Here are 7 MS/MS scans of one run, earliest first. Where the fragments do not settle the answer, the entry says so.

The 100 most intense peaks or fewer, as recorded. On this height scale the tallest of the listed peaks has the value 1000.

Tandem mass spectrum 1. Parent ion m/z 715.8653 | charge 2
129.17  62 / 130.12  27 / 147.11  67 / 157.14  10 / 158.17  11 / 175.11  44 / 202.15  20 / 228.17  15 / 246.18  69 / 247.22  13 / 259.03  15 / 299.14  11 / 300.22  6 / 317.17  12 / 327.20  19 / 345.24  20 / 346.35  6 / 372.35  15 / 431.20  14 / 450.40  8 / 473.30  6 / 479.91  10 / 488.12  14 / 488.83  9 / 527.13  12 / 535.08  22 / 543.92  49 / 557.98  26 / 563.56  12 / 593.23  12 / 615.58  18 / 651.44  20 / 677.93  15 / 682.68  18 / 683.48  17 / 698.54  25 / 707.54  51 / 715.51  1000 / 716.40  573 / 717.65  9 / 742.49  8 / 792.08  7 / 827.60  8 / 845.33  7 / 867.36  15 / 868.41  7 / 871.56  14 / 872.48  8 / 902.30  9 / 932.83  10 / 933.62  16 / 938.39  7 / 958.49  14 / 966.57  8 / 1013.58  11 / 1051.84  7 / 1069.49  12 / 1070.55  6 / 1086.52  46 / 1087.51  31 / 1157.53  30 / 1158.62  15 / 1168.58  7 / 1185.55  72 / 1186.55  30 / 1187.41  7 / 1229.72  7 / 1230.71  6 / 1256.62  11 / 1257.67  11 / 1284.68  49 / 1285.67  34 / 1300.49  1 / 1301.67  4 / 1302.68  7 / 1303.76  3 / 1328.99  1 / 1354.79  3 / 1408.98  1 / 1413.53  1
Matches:
1) SNDNEERLQVVK: secure, 99%
Calculated mass: 1429.7161 Da
Fragment ions: 147.11 = y1 | 246.18 = y2 | 345.24 = y3 | 473.30 = y4 | 742.49 = y6 | 871.56 = y7 | 557.98 = y9²⁺ | 1229.72 = y10 | 615.58 = y10²⁺ | 202.15 = b2 | 317.17 = b3 | 431.20 = b4 | 845.33 = b7 | 958.49 = b8 | 479.91 = b8²⁺ | 1086.52 = b9 | 543.92 = b9²⁺ | 1185.55 = b10 | 593.23 = b10²⁺ | 1284.68 = b11 | 129.17 = y1-H2O | 228.17 = y2-H2O | 327.20 = y3-H2O | 299.14 = b3-H2O | 1069.49 = b9-NH3 | 1168.58 = b10-NH3 | 1256.62 = a11 | 872.48 = y7+i | 1070.55 = b9-NH3+i | 1087.51 = b9+i | 1186.55 = b10+i | 1230.71 = y10+i | 1285.67 = b11+i

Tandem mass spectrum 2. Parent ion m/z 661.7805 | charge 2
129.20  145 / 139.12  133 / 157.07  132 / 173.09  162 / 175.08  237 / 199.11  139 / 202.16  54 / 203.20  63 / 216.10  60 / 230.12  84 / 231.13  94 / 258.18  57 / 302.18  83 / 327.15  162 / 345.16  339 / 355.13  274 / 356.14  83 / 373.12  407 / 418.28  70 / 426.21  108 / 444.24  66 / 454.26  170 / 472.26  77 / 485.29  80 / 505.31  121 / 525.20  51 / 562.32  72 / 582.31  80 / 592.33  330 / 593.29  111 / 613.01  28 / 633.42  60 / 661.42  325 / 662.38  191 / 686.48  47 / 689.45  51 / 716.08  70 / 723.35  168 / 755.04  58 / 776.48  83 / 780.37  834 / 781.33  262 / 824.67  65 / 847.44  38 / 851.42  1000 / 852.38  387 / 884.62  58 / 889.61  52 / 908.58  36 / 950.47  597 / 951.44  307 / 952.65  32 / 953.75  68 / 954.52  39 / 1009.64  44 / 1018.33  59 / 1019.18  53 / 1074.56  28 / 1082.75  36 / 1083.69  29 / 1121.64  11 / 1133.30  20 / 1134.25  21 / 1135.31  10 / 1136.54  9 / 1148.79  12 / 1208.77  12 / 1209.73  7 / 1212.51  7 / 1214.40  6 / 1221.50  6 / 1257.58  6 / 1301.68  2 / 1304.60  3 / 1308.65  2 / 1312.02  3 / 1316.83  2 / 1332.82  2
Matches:
1) LCCEVCEAPAER: favoured, 65%
Fragment ions: 175.08 = y1 | 472.26 = y4 | 780.37 = b7 | 851.42 = b8 | 157.07 = y1-H2O | 454.26 = y4-H2O | 199.11 = b2-H2O | 302.18 = b3-H2O | 633.42 = b6-H2O | 781.33 = b7+i | 852.38 = b8+i

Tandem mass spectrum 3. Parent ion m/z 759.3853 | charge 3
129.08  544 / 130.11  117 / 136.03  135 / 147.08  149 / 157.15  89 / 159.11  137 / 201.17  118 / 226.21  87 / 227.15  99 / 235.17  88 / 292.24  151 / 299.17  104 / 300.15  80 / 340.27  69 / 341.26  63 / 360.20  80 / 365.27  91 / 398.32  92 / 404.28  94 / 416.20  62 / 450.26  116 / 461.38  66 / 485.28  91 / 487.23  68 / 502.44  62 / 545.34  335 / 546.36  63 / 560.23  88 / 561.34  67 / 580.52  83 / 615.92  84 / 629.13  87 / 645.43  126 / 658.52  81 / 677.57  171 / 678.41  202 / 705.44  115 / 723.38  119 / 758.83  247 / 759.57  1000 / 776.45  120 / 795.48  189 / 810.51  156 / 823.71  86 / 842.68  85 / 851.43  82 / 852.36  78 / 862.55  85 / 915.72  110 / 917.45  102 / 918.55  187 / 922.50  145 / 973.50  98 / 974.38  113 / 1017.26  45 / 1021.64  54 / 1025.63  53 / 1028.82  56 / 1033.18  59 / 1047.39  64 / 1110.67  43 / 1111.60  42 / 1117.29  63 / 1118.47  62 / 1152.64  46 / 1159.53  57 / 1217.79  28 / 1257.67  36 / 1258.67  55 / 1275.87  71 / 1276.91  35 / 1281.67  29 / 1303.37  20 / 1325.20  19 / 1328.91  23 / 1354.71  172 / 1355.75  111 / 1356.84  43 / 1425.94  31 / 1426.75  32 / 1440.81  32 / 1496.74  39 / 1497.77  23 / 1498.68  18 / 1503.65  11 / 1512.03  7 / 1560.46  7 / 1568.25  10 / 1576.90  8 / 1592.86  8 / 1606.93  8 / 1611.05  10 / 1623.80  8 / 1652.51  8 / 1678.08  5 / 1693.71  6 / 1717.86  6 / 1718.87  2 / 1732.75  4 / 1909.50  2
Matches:
1) YKGGTCAVAAPFDTVHIPEATK: probable, 90%
Fragment ions: 147.08 = y1 | 545.34 = y5 | 658.52 = y6 | 795.48 = y7 | 398.32 = y7²⁺ | 1110.67 = y10 | 1257.67 = y11 | 1354.71 = y12 | 1425.94 = y13 | 1496.74 = y14 | 292.24 = b2 | 851.43 = b9 | 922.50 = b10 | 1281.67 = b13 | 129.08 = y1-H2O | 136.03 = immonium Y | 546.36 = y5+i | 1355.75 = y12+i | 1426.75 = y13+i | 1497.77 = y14+i

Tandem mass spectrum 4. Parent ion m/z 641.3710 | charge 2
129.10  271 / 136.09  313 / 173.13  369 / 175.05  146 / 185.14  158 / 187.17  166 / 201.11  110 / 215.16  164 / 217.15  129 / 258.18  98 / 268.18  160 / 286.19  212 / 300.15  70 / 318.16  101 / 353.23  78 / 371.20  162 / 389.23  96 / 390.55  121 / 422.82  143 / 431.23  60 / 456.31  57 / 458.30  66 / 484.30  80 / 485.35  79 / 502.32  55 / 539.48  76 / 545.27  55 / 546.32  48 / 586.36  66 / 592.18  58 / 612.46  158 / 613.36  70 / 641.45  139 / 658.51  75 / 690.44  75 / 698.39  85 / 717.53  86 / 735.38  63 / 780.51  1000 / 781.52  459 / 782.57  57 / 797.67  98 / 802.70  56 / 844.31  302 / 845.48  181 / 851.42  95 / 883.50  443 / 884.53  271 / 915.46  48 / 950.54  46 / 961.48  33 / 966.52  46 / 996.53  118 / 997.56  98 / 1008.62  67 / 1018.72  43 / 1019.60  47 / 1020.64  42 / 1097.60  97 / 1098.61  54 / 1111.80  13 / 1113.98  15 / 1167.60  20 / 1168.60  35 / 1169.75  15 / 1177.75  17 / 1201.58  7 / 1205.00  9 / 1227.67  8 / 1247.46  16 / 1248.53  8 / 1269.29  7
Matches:
1) LATLCPAPVLQR: probable, 90%
Fragment ions: 175.05 = y1 | 612.46 = y5 | 780.51 = y7 | 883.50 = y8 | 996.53 = y9 | 1097.60 = y10 | 1168.60 = y11 | 185.14 = b2 | 286.19 = b3 | 502.32 = b5 | 268.18 = b3-H2O | 484.30 = b5-H2O | 961.48 = b10-H2O | 258.18 = a3 | 371.20 = a4 | 613.36 = y5+i | 781.52 = y7+i | 884.53 = y8+i | 1098.61 = y10+i | 1169.75 = y11+i

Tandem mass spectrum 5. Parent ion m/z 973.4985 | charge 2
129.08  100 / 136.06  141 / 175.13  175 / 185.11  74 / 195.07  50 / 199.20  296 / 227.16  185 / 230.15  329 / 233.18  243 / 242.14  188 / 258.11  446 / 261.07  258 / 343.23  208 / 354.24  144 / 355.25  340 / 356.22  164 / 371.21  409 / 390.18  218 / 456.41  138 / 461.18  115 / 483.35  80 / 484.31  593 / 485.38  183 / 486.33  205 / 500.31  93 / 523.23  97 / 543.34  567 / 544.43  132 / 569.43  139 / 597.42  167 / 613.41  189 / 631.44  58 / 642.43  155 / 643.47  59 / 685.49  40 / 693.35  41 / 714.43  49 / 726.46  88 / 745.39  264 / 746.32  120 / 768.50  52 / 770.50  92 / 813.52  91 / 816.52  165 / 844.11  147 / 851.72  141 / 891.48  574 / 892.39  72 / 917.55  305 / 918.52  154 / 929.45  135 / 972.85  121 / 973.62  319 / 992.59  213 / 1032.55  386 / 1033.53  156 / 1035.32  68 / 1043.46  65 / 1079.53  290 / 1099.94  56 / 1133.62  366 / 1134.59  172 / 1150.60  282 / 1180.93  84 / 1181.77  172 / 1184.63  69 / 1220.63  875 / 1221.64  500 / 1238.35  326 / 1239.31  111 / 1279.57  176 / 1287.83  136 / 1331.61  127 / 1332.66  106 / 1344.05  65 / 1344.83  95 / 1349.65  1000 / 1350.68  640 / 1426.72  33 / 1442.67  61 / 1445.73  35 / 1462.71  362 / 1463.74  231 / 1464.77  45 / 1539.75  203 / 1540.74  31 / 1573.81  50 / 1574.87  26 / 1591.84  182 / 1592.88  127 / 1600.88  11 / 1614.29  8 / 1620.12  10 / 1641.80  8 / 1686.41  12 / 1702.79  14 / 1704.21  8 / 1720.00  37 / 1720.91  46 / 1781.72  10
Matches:
1) ILQEIESTDTACVGPTLR: probable, 90%
Fragment ions: 175.13 = y1 | 486.33 = y4 | 543.34 = y5 | 642.43 = y6 | 745.39 = y7 | 816.52 = y8 | 917.55 = y9 | 1032.55 = y10 | 1133.62 = y11 | 1220.63 = y12 | 1349.65 = y13 | 1462.71 = y14 | 1591.84 = y15 | 1720.00 = y16 | 227.16 = b2 | 355.25 = b3 | 484.31 = b4 | 597.42 = b5 | 726.46 = b6 | 813.52 = b7 | 1331.61 = y13-H2O | 1445.73 = y14-NH3 | 1573.81 = y15-H2O | 1702.79 = y16-NH3 | 1184.63 = b11-NH3 | 1442.67 = b14-H2O | 1539.75 = b15-H2O | 1641.80 = b16-NH3 | 199.20 = a2 | 569.43 = a5 | 485.38 = b4+i | 544.43 = y5+i | 643.47 = y6+i | 746.32 = y7+i | 918.52 = y9+i | 1033.53 = y10+i | 1134.59 = y11+i | 1221.64 = y12+i | 1350.68 = y13+i | 1463.74 = y14+i | 1574.87 = y15-H2O+i | 1592.88 = y15+i | 1720.91 = y16+i

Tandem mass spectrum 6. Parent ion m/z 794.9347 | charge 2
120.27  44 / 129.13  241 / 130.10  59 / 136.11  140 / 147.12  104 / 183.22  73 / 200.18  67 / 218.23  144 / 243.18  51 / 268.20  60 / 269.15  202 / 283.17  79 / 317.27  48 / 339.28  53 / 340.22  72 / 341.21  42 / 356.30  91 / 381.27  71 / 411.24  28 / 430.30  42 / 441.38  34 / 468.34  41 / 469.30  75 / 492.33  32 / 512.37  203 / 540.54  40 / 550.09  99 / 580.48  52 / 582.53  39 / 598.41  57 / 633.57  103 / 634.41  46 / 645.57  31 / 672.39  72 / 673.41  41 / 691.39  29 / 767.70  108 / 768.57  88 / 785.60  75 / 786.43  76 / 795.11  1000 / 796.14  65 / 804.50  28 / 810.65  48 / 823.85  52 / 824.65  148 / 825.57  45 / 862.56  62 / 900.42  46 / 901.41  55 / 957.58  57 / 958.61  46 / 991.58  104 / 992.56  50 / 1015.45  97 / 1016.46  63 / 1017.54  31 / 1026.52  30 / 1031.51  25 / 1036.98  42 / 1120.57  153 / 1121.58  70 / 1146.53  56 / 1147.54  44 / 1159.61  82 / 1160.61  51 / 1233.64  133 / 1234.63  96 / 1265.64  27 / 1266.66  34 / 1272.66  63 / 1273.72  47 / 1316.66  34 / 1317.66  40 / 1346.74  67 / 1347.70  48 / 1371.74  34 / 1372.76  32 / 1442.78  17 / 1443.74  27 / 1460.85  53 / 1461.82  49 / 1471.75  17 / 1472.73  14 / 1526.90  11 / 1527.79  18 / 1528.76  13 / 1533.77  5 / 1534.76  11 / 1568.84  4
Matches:
1) KNILEESLCELVAK: probable, 90%
Fragment ions: 147.12 = y1 | 218.23 = y2 | 317.27 = y3 | 430.30 = y4 | 862.56 = y8 | 991.58 = y9 | 1120.57 = y10 | 1233.64 = y11 | 1346.74 = y12 | 1460.85 = y13 | 243.18 = b2 | 356.30 = b3 | 469.30 = b4 | 598.41 = b5 | 1159.61 = b10 | 1272.66 = b11 | 1371.74 = b12 | 129.13 = y1-H2O | 200.18 = y2-H2O | 1443.74 = y13-NH3 | 339.28 = b3-NH3 | 441.38 = a4 | 785.60 = prec-H2O²⁺ | 992.56 = y9+i | 1121.58 = y10+i | 1160.61 = b10+i | 1234.63 = y11+i | 1273.72 = b11+i | 1347.70 = y12+i | 1372.76 = b12+i | 1461.82 = y13+i

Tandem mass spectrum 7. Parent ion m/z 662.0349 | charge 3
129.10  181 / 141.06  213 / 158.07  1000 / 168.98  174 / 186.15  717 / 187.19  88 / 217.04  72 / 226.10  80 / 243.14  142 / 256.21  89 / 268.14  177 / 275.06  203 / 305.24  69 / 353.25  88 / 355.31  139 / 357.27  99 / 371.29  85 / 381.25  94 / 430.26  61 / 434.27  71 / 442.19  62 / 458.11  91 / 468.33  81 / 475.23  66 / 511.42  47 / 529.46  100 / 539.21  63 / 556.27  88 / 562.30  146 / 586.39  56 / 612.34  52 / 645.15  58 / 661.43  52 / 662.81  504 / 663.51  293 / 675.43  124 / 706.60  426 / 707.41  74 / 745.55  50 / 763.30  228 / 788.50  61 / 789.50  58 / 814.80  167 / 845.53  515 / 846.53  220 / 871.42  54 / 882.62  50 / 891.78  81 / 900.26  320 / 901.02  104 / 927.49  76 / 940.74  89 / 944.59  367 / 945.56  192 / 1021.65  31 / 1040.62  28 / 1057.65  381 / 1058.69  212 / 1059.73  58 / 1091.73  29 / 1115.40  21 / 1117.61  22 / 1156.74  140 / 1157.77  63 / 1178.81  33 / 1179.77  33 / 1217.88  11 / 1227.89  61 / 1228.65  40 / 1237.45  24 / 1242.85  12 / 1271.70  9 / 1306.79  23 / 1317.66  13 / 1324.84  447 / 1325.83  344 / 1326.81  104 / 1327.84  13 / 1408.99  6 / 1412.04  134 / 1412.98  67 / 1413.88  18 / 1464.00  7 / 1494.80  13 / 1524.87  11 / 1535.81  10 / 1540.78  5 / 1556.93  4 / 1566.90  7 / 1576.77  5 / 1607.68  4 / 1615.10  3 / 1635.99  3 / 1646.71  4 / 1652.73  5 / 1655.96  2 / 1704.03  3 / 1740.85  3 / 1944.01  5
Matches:
1) NAGNCLSPAVIVGLLKEASK: probable, 90%
Fragment ions: 305.24 = y3 | 434.27 = y4 | 562.30 = y5 | 675.43 = y6 | 788.50 = y7 | 845.53 = y8 | 944.59 = y9 | 1057.65 = y10 | 529.46 = y10²⁺ | 353.25 = y10³⁺ | 1156.74 = y11 | 1227.89 = y12 | 1324.84 = y13 | 1412.04 = y14 | 706.60 = y14²⁺ | 1524.87 = y15 | 763.30 = y15²⁺ | 814.80 = y16²⁺ | 871.42 = y17²⁺ | 900.26 = y18²⁺ | 186.15 = b2 | 243.14 = b3 | 357.27 = b4 | 927.49 = b10 | 129.10 = y1-H2O | 217.04 = y2-NH3 | 1306.79 = y13-H2O | 168.98 = b2-NH3 | 226.10 = b3-NH3 | 442.19 = b5-H2O | 556.27 = b6-NH3 | 158.07 = a2 | 846.53 = y8+i | 945.56 = y9+i | 1058.69 = y10+i | 1157.77 = y11+i | 1325.83 = y13+i | 1412.98 = y14+i

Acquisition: Sampled organism(s): Homo sapiens. GFP-Trap pull-down from transfected HEK cell lysates, on-bead trypsin/LysC digestion, C18 StageTip desalting; nanoLC C18 50 cm, 100 min gradient, Orbitrap Fusion with HCD and ion-trap MS/MS; Sequest HT/Proteome Discoverer search results (.msf). Sample details: strain: HEK; material: cell lysate; extract: GFP-Trap immunoprecipitation, on-bead trypsin/LysC digest; time: 2 days after transfection. Proteolysis: trypsin. The instrument was Orbitrap Fusion, and the fragmentation method was HCD. Expect fragment mass errors of up to 0.5 m/z.